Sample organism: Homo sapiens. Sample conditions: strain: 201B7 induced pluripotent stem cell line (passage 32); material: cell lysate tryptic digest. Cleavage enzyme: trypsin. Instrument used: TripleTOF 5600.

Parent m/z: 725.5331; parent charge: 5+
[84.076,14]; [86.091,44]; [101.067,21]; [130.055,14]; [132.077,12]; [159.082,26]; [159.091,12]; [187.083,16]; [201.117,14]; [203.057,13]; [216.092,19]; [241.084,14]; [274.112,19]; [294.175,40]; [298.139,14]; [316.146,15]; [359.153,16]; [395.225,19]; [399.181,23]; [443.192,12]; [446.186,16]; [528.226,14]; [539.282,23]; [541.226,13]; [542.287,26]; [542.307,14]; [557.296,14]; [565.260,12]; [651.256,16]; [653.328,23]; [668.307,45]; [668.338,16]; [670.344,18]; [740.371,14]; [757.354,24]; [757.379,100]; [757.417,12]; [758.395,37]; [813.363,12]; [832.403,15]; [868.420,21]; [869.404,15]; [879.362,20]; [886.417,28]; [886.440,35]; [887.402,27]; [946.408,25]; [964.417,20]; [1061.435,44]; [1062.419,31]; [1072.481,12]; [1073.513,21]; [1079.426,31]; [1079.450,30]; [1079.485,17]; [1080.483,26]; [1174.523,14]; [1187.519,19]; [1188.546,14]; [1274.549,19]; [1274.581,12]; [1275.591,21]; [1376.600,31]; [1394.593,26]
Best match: EALKDEYDDLSDLTAAQQETLSDWESQFTFK
Posterior probability: 0.90
Mods: none
Calculated monoisotopic mass: 3622.6475 Da
Explained intensity: 46%
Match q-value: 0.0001
Protein match: Membrane-associated progesterone receptor component 1 (PGRMC1, O00264)
Species: Homo sapiens
Identified fragments:
* 757.379 = y6
* 1061.435 = b9-H2O
* 294.175 = y2
* 886.440 = y7
* 1062.419 = b9-NH3
* 1376.600 = b12-H2O
* 1079.450 = b9
* 1394.593 = b12
* 946.408 = b8-H2O
* 539.282 = b5-H2O
* 653.328 = y5-NH3
* 868.420 = y7-H2O
* 964.417 = b8
* 395.225 = y3
* 1187.519 = y9
* 670.344 = y5
* 359.153 = QET internal
* 869.404 = y7-NH3
* 316.146 = DLS internal
* 298.139 = DLS-H2O internal
* 1174.523 = b10-H2O
* 542.307 = y4
* 557.296 = b5
* 740.371 = y6-NH3
* 159.091 = imm(W)
* 1274.581 = y10